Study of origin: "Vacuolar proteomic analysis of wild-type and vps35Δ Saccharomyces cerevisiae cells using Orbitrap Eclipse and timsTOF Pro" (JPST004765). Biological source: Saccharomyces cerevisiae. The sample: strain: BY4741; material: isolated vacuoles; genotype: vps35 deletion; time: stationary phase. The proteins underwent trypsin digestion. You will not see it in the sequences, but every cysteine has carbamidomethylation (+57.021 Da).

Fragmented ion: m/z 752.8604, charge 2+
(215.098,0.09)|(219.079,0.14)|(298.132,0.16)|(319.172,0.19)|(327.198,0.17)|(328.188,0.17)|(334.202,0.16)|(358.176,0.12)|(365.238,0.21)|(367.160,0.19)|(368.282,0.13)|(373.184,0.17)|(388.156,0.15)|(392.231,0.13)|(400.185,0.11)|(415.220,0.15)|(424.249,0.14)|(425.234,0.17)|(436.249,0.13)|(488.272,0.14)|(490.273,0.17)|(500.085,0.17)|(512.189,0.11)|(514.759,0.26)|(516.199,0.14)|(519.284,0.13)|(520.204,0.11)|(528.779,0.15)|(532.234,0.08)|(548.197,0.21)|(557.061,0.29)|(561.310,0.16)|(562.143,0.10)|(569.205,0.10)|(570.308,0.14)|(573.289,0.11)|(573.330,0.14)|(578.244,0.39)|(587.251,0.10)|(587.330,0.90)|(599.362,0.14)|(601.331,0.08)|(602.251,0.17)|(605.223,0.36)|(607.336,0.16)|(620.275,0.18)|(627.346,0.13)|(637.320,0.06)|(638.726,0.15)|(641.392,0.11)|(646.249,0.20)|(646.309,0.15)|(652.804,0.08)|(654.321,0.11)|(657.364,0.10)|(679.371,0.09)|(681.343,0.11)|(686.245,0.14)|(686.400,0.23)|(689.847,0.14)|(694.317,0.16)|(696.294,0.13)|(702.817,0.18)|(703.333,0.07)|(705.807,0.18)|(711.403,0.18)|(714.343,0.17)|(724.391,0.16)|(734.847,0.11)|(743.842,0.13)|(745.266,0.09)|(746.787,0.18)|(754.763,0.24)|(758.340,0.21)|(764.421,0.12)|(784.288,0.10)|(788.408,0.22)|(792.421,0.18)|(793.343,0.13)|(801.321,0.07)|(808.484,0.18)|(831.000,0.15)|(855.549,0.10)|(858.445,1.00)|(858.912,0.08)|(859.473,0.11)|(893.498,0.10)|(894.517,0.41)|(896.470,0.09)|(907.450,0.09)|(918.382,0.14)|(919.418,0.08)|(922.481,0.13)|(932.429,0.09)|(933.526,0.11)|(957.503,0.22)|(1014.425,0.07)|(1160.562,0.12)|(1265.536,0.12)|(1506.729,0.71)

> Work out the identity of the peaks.
215.098 [b2]; 490.273 [y4]; 520.204 [a5]; 548.197 [b5]; 570.308 [y5-NH3]; 587.330 [y5]; 686.400 [y6]; 694.317 [y13-H2O++]; 703.333 [y13++]; 743.842 [p-H2O++]; 801.321 [b8-H2O]; 858.445 [y8]; 918.382 [b9]; 957.503 [y9]

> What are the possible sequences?
VDMSDVGDVPMALR
Match probability: 0.99

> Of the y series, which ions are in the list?
y4, y5, y6, y8, y9 and y13.

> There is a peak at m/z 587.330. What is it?
The signal at m/z 587.330 is annotated y5: the last 5 residues (PMALR), charge 1+.